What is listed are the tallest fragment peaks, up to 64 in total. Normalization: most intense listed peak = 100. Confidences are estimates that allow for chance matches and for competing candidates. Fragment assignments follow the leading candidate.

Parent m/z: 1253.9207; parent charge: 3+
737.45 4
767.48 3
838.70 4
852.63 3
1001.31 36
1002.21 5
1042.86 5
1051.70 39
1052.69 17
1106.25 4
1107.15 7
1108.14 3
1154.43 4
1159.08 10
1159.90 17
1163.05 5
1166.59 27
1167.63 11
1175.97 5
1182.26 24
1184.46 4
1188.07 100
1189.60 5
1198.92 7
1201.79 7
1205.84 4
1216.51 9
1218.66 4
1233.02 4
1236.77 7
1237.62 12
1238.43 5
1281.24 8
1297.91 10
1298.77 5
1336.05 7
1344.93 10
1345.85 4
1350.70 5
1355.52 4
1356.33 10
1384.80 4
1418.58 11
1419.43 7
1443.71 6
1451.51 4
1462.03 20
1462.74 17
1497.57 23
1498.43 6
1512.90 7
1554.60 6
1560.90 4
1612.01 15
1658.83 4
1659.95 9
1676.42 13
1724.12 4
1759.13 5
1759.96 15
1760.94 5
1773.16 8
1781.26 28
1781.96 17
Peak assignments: 737.45 (y(7)), 852.63 (y(8)), 1166.59 (y(12)), 1237.62 (y(13)), 1350.70 (y(14)), 1001.31 (y(20)^2), 1159.08 (y(23)^2), 1344.93 (y(26)^2), 1418.58 (y(27)^2), 1462.03 (y(28)^2), 1497.57 (y(29)^2), 1781.26 (y(34)^2), 767.48 (b(7)), 838.70 (b(8)), 1201.79 (b(11)), 1443.71 (b(13)), 1658.83 (b(15)), 1759.96 (b(16)), 1205.84 (b(22)^2), 1297.91 (b(24)^2), 1759.13 (b(34)^2), 1462.74 (y(15)-NH3), 1051.70 (y(11) or y(21)^2), 1167.63 (y(12)+i), 1238.43 (y(13)+i), 1760.94 (b(16)+i)
Putative peptide: AQPLEDLASFQ[Deamidated]ELSQTPGHTEELAN[Deamidated]GAADSFTSAPK
Assignment confidence: 0.75
Next best: AQPLEDLASFQELSQ[Deamidated]TPGHTEELAN[Deamidated]GAADSFTSAPK (0.10)
The fragments leave the site open.
Protein match: Proliferation marker protein Ki-67 (MKI67, P46013); Observed mass: 3758.740 Da

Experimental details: Species of origin: Homo sapiens. Sample conditions: strain: HEK293T; material: cells; treatment: bait: MALAT1-targeting guide RNA; method: CARPID proximity labelling, LC-MS/MS. Proteins were proteolysed with trypsin. Fragment tolerance: 0.5 m/z.